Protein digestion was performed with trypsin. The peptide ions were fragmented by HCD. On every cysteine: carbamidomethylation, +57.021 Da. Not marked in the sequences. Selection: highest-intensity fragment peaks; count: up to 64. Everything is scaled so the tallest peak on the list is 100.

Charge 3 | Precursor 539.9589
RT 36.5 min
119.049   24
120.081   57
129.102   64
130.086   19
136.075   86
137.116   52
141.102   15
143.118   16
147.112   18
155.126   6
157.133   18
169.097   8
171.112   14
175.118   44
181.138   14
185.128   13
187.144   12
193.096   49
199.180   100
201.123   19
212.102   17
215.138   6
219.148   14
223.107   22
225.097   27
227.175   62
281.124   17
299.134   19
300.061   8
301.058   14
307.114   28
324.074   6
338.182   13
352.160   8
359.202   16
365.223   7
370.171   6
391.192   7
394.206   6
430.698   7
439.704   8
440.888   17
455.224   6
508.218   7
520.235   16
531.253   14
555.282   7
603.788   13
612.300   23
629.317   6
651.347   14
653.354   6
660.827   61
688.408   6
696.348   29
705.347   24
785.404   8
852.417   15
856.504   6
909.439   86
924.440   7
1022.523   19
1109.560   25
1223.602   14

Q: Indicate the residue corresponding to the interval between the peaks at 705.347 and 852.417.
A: For a gap of 147.070, the match is phenylalanine (F), with residue mass 147.068.

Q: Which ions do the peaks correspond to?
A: y1+ +R at 175.12, y3+ +SE at 391.19, y4+ +E at 520.24, y6+ +GK at 705.35, y7+ +F at 852.42, y8+ +G at 909.44, y8++ at 455.22, y9+ +I at 1022.52, y10+ +S at 1109.56, y10++ at 555.28, y11+ +N at 1223.60, y11++ at 612.30, y12++ +P at 660.83, y12+++ at 440.89, y13++ +A at 696.35, b2+ +II at 227.18, y11-NH3++ at 603.79, a2+ at 199.18, int(AP-CO) at 141.10, int(IG-CO) at 143.12, int(IA-CO) at 157.13, int(AP) at 169.10, int(IG) at 171.11, int(IA) at 185.13, int(SI) at 201.12, int(PN) at 212.10, int(PNS-H2O) at 281.12, int(PNS) at 299.13, int(APNS) at 370.17, F immonium at 120.08

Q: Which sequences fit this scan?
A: IIAPNSIGFGKESER
P(correct): 99%